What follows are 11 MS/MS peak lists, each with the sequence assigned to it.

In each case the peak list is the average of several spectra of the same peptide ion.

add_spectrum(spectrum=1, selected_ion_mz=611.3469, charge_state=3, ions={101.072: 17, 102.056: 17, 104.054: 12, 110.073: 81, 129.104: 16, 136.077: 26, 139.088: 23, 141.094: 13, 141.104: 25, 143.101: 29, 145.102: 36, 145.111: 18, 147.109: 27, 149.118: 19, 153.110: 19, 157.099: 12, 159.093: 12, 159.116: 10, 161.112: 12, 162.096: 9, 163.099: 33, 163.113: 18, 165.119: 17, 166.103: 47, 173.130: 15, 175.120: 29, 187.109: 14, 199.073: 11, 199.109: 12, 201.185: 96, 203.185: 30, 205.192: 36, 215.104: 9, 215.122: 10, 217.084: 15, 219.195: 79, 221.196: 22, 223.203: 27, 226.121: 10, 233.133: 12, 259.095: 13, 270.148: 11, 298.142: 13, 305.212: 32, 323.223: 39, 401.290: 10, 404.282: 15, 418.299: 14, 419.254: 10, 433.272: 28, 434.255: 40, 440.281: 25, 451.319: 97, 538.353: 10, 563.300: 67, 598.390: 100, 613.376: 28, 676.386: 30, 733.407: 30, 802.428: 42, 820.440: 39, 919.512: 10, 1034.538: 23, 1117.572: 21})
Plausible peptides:
  [iTRAQ8plex]-EEIGSVDTVFK[iTRAQ8plex] | 99%
Mods: an iTRAQ 8-plex tag on the N-terminus and an iTRAQ 8-plex tag on K11
Matched peaks:
y1: 451.319
y2: 598.390
b1: 434.255
b2: 563.300
b3: 676.386
b4: 733.407
b5: 820.440
b6: 919.512
b7: 1034.538
b5-H2O: 802.428
b8-H2O: 1117.572
E immonium: 102.056
cleaved tag: 305.212

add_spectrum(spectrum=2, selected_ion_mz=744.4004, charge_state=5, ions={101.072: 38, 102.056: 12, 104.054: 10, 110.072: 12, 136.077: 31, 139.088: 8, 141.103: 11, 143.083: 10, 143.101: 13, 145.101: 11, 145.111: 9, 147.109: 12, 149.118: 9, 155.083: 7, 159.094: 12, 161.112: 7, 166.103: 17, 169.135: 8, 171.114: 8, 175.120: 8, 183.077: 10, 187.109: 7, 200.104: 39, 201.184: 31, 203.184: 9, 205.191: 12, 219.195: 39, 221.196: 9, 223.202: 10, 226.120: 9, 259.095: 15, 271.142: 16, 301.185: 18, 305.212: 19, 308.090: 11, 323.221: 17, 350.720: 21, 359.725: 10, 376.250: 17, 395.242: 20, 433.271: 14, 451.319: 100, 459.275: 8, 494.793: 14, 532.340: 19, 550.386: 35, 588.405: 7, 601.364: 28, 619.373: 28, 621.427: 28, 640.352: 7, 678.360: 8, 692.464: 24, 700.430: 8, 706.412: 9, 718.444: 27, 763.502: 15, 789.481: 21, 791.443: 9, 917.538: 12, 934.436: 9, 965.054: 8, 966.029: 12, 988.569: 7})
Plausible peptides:
  [iTRAQ8plex]-AGVSVAQAQYDLMLAGYRDEEIAQAAAAVK[iTRAQ8plex] | 90%
Mods: an iTRAQ 8-plex tag on the N-terminus and an iTRAQ 8-plex tag on K30
Matched peaks:
y1: 451.319
y2: 550.386
y3: 621.427
y4: 692.464
y5: 763.502
b1: 376.250
b2: 433.271
b3: 532.340
b4: 619.373
b5: 718.444
b6: 789.481
b7: 917.538
b8: 988.569
b4-H2O: 601.364
b5-H2O: 700.430
int AA: 143.083
int VA: 171.114
int VS: 187.109
int AQ: 200.104
int EE: 259.095
int AQA: 271.142
Q immonium: 101.072
E immonium: 102.056
M immonium: 104.054
Y immonium: 136.077
cleaved tag: 305.212

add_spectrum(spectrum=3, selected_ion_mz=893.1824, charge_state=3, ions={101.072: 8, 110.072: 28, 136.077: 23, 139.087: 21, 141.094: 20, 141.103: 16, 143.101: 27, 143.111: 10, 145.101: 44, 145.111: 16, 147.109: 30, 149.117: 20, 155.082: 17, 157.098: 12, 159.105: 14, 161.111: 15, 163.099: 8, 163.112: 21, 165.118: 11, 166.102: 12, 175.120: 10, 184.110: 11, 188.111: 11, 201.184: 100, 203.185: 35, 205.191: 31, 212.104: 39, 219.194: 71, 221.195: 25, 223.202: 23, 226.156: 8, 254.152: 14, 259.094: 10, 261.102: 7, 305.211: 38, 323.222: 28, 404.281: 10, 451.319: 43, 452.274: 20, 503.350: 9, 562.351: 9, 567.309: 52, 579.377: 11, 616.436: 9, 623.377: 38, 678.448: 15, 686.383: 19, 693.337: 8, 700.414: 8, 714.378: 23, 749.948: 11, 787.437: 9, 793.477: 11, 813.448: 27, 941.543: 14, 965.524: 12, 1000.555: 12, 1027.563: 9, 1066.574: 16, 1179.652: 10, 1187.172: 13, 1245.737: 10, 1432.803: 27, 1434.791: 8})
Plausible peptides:
  [iTRAQ8plex]-FDFVK[iTRAQ8plex]PGVITGDDVQK[iTRAQ8plex] | 99%
Mods: an iTRAQ 8-plex tag on the N-terminus, an iTRAQ 8-plex tag on K5 and an iTRAQ 8-plex tag on K16
Matched peaks:
y1: 451.319
y2: 579.377
y3: 678.448
y4: 793.477
y6: 965.524
y7: 1066.574
y8: 1179.652
y11: 1432.803
b2: 567.309
b3: 714.378
b4: 813.448
b5: 1245.737
b5++: 623.377
b7++: 700.414
b8++: 749.948
b13++: 1000.555
y2-NH3: 562.351
a3: 686.383
int PGV: 254.152
Q immonium: 101.072
cleaved tag: 305.211

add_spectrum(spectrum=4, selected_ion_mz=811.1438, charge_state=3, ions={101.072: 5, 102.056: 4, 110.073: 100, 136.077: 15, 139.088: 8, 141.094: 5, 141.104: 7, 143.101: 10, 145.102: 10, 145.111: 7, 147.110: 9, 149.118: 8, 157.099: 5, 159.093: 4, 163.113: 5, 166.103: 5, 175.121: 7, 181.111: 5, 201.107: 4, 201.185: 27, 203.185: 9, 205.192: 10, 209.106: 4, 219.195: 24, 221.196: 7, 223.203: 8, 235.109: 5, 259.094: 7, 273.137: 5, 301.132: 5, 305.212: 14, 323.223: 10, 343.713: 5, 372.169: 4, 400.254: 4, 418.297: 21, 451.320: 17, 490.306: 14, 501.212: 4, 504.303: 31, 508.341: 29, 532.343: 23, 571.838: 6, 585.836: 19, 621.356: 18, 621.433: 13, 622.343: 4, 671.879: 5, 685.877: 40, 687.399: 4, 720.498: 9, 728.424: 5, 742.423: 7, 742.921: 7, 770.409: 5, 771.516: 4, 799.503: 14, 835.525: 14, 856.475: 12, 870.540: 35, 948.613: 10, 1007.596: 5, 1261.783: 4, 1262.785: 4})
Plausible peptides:
  [iTRAQ8plex]-INPGLAHYAEIIDVLGK[iTRAQ8plex] | 99%
Mods: an iTRAQ 8-plex tag on the N-terminus and an iTRAQ 8-plex tag on K17
Matched peaks:
y1: 451.320
y2: 508.341
y3: 621.433
y4: 720.498
y5: 835.525
y6: 948.613
y9: 1261.783
b1: 418.297
b2: 532.343
b5: 799.503
b6: 870.540
b7: 1007.596
b7++: 504.303
b8++: 585.836
b9++: 621.356
b10++: 685.877
b11++: 742.423
b13++: 856.475
a5: 771.516
int AH-CO: 181.111
int AH: 209.106
int YA: 235.109
int HY-CO: 273.137
int HY: 301.132
int AHY: 372.169
int HYAE: 501.212
E immonium: 102.056
H immonium: 110.073
Y immonium: 136.077
cleaved tag: 305.212
b11++ isotope: 742.921
y9 isotope: 1262.785

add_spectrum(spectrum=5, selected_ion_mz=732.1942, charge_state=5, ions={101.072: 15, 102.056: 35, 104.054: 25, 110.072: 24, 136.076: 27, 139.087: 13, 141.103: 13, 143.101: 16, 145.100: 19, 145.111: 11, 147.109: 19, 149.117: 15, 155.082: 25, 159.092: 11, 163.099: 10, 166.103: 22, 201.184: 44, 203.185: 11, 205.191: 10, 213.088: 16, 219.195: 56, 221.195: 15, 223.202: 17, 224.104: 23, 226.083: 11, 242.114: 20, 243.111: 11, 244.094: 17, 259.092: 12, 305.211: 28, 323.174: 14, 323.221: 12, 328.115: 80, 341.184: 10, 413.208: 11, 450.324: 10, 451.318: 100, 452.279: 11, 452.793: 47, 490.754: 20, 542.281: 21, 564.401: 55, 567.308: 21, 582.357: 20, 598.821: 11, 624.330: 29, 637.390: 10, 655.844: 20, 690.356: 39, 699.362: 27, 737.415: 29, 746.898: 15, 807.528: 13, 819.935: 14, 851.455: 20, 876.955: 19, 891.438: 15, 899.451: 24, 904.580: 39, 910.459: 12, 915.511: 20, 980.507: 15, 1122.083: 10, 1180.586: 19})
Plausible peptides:
  [iTRAQ8plex]-FDGLNEAEFPGTVHVAGPVPDDIAPGSVLK[iTRAQ8plex] | 90%
Mods: an iTRAQ 8-plex tag on the N-terminus and an iTRAQ 8-plex tag on K30
Matched peaks:
y1: 451.318
y2: 564.401
y5: 807.528
y6: 904.580
y6++: 452.793
b1: 452.279
b2: 567.308
b3: 624.330
b4: 737.415
b5: 851.455
b6: 980.507
b8: 1180.586
int PGS-H2O: 224.104
int PGS: 242.114
int PDD: 328.115
int PGSV: 341.184
E immonium: 102.056
H immonium: 110.072
cleaved tag: 305.211

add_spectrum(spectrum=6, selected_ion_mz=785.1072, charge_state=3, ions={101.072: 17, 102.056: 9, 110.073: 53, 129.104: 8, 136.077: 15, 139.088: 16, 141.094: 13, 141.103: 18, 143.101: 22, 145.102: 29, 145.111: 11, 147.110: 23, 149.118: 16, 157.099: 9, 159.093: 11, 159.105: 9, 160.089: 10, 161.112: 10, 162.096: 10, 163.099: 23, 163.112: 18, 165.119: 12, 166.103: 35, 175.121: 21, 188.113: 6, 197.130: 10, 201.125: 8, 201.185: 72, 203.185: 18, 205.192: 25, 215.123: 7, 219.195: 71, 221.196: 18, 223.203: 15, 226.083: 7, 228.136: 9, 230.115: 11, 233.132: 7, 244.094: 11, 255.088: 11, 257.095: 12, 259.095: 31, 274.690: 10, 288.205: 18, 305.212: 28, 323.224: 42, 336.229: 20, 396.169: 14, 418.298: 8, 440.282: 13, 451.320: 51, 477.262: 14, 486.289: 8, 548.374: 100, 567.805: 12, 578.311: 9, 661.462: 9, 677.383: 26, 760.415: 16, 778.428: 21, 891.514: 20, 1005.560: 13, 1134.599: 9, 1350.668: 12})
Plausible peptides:
  [iTRAQ8plex]-GDTVTLNETDLTQIPK[iTRAQ8plex] | 99%
Mods: an iTRAQ 8-plex tag on the N-terminus and an iTRAQ 8-plex tag on K16
Matched peaks:
y1: 451.320
y2: 548.374
y2++: 274.690
y3: 661.462
b2: 477.262
b3: 578.311
b4: 677.383
b5: 778.428
b6: 891.514
b7: 1005.560
b8: 1134.599
b10: 1350.668
b5-H2O: 760.415
Q immonium: 101.072
E immonium: 102.056
cleaved tag: 305.212

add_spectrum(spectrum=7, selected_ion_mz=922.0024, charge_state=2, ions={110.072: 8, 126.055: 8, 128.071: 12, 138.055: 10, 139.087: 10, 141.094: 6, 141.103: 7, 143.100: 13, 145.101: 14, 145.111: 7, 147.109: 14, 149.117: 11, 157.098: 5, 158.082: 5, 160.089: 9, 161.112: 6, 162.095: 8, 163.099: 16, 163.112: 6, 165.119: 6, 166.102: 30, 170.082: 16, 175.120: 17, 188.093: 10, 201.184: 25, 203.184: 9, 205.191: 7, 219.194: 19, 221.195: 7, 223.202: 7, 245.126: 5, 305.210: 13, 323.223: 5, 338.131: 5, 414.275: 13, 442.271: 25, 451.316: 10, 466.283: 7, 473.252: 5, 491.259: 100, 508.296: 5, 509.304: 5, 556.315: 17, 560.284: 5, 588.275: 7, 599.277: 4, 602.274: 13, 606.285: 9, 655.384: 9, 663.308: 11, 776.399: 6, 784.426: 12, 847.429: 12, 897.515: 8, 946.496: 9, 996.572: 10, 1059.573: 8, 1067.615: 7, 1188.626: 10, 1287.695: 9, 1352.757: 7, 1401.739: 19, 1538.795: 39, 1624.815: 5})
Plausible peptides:
  [iTRAQ8plex]-HNVELVAIGN[Deamidated]GTASR | 99%
Mods: an iTRAQ 8-plex tag on the N-terminus and deamidation on N10
Matched peaks:
y1: 175.120
y5: 491.259
y6: 606.285
y7: 663.308
y8: 776.399
y9: 847.429
y10: 946.496
y11: 1059.573
y12: 1188.626
y13: 1287.695
y14: 1401.739
b1: 442.271
b2: 556.315
b3: 655.384
b4: 784.426
b5: 897.515
b6: 996.572
b7: 1067.615
b10: 1352.757
y2-NH3: 245.126
y5-H2O: 473.252
y6-H2O: 588.275
a1: 414.275
H immonium: 110.072
cleaved tag: 305.210

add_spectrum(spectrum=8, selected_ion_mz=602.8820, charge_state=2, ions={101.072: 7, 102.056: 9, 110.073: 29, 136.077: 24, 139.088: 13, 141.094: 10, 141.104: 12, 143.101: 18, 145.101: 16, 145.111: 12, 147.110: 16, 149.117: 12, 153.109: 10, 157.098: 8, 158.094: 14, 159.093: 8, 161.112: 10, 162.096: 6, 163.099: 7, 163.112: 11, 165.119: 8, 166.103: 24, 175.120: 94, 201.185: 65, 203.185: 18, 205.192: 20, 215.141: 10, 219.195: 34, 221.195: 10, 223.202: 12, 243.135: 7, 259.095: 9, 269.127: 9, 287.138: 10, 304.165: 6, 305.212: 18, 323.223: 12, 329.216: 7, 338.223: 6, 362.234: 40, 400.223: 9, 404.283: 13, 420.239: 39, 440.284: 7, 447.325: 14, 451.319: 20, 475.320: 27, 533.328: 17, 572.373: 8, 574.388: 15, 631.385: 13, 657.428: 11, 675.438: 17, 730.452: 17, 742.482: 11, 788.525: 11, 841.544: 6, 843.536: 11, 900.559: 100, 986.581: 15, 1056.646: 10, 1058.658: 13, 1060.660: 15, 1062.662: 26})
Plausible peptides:
  [iTRAQ8plex]-GIVTLLER | 99%
Mods: an iTRAQ 8-plex tag on the N-terminus
Matched peaks:
y1: 175.120
y2: 304.165
y5: 631.385
y6: 730.452
y7: 843.536
b1: 362.234
b2: 475.320
b3: 574.388
b4: 675.438
b5: 788.525
y1-NH3: 158.094
y2-NH3: 287.138
y3-NH3: 400.223
b4-H2O: 657.428
a2: 447.325
E immonium: 102.056
cleaved tag: 305.212

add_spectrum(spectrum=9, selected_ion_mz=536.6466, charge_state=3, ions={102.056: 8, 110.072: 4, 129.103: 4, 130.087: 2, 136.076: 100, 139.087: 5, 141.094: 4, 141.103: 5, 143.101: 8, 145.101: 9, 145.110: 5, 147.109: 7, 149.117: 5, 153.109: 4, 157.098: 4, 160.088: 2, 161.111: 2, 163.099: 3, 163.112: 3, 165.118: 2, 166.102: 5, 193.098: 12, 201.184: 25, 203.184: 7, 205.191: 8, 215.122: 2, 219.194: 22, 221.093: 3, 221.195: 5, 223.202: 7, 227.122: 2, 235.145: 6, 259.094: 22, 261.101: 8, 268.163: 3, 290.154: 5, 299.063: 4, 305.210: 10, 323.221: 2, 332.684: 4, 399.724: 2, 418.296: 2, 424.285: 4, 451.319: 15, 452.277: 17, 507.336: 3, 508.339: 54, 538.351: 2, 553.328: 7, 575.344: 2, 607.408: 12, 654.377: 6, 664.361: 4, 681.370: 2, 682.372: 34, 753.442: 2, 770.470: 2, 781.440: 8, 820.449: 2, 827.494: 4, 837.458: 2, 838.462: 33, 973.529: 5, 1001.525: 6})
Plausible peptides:
  [iTRAQ8plex]-FTEVGYVGK[iTRAQ8plex] | 99%
Mods: an iTRAQ 8-plex tag on the N-terminus and an iTRAQ 8-plex tag on K9
Matched peaks:
y1: 451.319
y2: 508.339
y3: 607.408
y4: 770.470
y5: 827.494
b1: 452.277
b2: 553.328
b3: 682.372
b4: 781.440
b5: 838.462
b6: 1001.525
y4-NH3: 753.442
b3-H2O: 664.361
b5-H2O: 820.449
a1: 424.285
a3: 654.377
a6: 973.529
int VG-CO: 129.103
int VG: 157.098
int GY-CO: 193.098
int GY: 221.093
E immonium: 102.056
Y immonium: 136.076
cleaved tag: 305.210

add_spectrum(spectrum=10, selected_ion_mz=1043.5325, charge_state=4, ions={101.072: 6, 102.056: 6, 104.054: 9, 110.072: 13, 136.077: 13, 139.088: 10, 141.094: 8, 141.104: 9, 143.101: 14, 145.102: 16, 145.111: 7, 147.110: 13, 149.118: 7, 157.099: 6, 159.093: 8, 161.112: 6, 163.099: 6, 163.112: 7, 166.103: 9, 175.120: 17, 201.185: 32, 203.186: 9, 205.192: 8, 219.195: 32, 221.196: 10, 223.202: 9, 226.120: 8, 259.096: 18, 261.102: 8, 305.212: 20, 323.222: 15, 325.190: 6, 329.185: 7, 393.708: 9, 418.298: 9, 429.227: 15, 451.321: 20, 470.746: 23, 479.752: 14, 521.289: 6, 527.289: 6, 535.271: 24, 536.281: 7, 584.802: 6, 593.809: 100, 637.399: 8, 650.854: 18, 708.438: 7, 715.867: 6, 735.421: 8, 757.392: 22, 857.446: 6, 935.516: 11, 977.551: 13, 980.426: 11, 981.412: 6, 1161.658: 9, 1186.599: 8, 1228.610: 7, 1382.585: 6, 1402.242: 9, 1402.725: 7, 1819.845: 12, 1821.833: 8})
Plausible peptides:
  [iTRAQ8plex]-GGHTEATIDLMTLAGFK[iTRAQ8plex]PAGVLC[Carbamidomethyl]ELTNDDGTMAR | 90%
Mods: an iTRAQ 8-plex tag on the N-terminus, an iTRAQ 8-plex tag on K17 and carbamidomethylation on C23
Matched peaks:
y1: 175.120
y5: 535.271
y9: 980.426
y12: 1382.585
y17: 1819.845
y20++: 1228.610
b4++: 329.185
b5++: 393.708
b6: 857.446
b6++: 429.227
b7++: 479.752
b8++: 536.281
b9: 1186.599
b9++: 593.809
b11++: 715.867
b7-H2O++: 470.746
b8-H2O++: 527.289
b9-H2O++: 584.802
b12-H2O++: 757.392
int GV: 157.099
int PAG: 226.120
int PAGV: 325.190
int GFK[iTRAQ8plex]: 637.399
int AGFK[iTRAQ8plex]: 708.438
E immonium: 102.056
M immonium: 104.054
H immonium: 110.072
cleaved tag: 305.212

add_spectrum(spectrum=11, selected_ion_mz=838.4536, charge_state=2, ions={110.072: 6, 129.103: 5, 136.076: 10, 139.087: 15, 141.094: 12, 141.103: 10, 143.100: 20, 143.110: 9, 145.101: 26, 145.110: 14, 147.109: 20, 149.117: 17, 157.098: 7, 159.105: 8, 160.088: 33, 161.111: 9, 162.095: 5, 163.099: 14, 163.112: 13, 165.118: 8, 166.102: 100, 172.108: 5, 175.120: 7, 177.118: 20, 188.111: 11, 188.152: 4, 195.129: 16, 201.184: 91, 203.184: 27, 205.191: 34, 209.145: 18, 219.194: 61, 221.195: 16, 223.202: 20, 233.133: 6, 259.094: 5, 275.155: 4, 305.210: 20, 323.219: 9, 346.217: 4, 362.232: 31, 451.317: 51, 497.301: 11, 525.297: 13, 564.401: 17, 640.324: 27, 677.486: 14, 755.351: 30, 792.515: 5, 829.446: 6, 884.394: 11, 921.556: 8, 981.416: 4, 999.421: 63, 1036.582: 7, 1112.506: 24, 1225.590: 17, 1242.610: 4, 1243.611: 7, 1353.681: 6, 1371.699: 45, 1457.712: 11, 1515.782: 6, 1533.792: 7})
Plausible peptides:
  [iTRAQ8plex]-GYDDEDILK[iTRAQ8plex] | 99%
Mods: an iTRAQ 8-plex tag on the N-terminus and an iTRAQ 8-plex tag on K9
Matched peaks:
y1: 451.317
y2: 564.401
y3: 677.486
y4: 792.515
y5: 921.556
y6: 1036.582
b1: 362.232
b2: 525.297
b3: 640.324
b4: 755.351
b5: 884.394
b6: 999.421
b7: 1112.506
b8: 1225.590
b6-H2O: 981.416
a2: 497.301
prec-H2O++: 829.446
Y immonium: 136.076
cleaved tag: 305.210

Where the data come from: Source organism: Escherichia coli. Peptide fragmentation: HCD.